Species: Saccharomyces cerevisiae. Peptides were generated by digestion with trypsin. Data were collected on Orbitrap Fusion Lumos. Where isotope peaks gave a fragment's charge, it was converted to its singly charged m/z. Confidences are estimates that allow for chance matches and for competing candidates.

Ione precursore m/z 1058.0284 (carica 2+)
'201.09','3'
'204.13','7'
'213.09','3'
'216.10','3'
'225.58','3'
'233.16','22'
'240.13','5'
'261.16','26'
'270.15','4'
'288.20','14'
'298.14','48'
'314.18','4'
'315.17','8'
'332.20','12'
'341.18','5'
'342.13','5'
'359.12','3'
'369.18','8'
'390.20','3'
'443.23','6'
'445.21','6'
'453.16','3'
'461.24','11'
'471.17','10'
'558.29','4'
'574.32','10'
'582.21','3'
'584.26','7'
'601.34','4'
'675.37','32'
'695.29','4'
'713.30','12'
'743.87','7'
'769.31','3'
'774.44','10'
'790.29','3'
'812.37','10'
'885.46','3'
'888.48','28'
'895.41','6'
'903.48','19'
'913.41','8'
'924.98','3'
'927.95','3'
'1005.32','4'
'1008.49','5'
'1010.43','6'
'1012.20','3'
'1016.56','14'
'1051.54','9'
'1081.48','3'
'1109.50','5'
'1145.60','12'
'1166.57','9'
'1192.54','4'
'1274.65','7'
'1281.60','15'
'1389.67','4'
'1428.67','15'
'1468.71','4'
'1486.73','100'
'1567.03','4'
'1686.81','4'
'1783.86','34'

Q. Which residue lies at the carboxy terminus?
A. K, lysine.

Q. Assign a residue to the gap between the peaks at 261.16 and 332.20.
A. The gap comes to 71.04. The residue that fits is alanine (A), residue mass 71.04.

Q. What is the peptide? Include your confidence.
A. {"FLAPAEPDEEIEVTIEQGK": "99%"}

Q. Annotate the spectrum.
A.
1486.73: y13
298.14: PAE internal
1783.86: b16
675.37: y6
261.16: b2
233.16: a2
903.48: y8
1016.56: y9
332.20: b3
1145.60: y10
713.30: PDEEIE internal
461.24: y4
471.17: EPDE internal
574.32: y5
774.44: y7
369.18: APAE internal
315.17: y3-NH3
204.13: y2
743.87: y13++
584.26: PDEEI internal
1274.65: y11
443.23: y4-H2O
342.13: EPD internal
240.13: APA internal
1389.67: y12
1686.81: y15
314.18: b3-H2O
1468.71: y13-H2O
1081.48: b10-H2O
213.09: PD internal
927.95: y17++
885.46: y8-H2O
201.09: AE internal